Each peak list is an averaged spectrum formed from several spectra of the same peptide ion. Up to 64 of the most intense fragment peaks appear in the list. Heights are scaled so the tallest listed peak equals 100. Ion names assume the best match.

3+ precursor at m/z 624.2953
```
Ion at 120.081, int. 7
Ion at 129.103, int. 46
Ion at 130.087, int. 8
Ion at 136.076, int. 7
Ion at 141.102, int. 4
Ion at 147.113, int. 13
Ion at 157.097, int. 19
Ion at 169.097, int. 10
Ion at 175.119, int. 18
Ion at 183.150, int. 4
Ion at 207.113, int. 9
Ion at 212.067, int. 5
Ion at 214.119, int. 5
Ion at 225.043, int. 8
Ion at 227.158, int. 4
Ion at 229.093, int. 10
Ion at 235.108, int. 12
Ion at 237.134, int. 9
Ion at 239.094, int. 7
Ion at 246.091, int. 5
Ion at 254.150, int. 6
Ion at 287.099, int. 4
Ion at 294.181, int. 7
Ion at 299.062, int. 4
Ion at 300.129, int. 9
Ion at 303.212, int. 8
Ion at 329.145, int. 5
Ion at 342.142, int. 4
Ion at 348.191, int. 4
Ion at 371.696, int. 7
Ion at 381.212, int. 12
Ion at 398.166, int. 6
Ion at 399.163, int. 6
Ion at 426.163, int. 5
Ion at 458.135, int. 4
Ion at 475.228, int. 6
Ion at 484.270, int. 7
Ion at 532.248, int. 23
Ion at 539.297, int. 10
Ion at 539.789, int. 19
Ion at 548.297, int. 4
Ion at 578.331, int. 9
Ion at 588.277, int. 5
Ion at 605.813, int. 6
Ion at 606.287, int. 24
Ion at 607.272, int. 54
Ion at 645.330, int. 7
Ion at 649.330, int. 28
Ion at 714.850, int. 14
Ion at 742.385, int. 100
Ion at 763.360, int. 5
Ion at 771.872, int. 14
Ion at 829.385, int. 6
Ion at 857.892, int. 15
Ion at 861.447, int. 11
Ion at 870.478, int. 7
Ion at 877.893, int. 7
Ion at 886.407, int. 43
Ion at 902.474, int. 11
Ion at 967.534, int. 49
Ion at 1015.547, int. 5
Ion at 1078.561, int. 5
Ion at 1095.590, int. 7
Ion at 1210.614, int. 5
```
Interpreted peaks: y1 +R at 175.119, y5 at 475.228, y6 +G at 532.248, y7 +L at 645.330, y8 +P at 742.385, y8++ at 371.696, y9 +K at 870.478, y10 +P at 967.534, y10++ at 484.270, y11 +Q at 1095.590, y11++ at 548.297, y12 +D at 1210.614, y12++ at 605.813, y13++ +S at 649.330, y14++ +M at 714.850, y15++ +N at 771.872, y16++ +D at 829.385, y17++ +G at 857.892, y18++ +G at 886.407, b2 +VG at 157.097, b3 +G at 214.119, b4 +D at 329.145, y11-NH3 at 1078.561, y11-H2O++ at 539.297, y11-NH3++ at 539.789, y15-NH3++ at 763.360, y18-NH3++ at 877.893, b5-NH3 at 426.163, a2 at 129.103, int GGGG at 229.093, int NM at 246.091, int GDN at 287.099
Peptide call: VGGDNMSDQPKPLGGGGER (prob. 0.99)
PTMs: none; Chemical formula: C75H123N25O29S; Bond coverage: 15 of 18; Species: Escherichia coli; Order taken from the database: G15-E18

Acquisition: Species of origin: Escherichia coli. Fragmented using HCD.